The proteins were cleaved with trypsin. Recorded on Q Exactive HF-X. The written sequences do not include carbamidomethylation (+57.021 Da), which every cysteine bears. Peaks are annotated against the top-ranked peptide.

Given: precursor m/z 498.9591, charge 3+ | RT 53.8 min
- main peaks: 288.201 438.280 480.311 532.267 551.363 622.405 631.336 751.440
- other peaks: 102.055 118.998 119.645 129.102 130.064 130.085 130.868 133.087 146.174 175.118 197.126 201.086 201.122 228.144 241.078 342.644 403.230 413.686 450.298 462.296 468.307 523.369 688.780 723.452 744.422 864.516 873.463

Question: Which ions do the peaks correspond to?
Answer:
175.118	y1 +R
288.201	y2 +I
403.230	y3 +D
532.267	y4 +E
631.336	y5 +V
744.422	y6 +L
873.463	y7 +E
228.144	b2 +RA
438.280	b4 +PL
551.363	b5 +L
622.405	b6 +A
751.440	b7 +E
864.516	b8 +L
523.369	a5
723.452	a7
201.086	internal-AE
102.055	imm(E)

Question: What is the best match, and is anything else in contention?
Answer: RAPLLAELVEDIR
Confidence: 0.99

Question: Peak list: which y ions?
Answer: y1, y2, y3, y4, y5, y6 and y7.

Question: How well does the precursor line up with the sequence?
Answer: -0.7 ppm, based on a calculated m/z of 498.9595.

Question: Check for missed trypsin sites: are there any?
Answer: 1, on the C-terminal side of R1.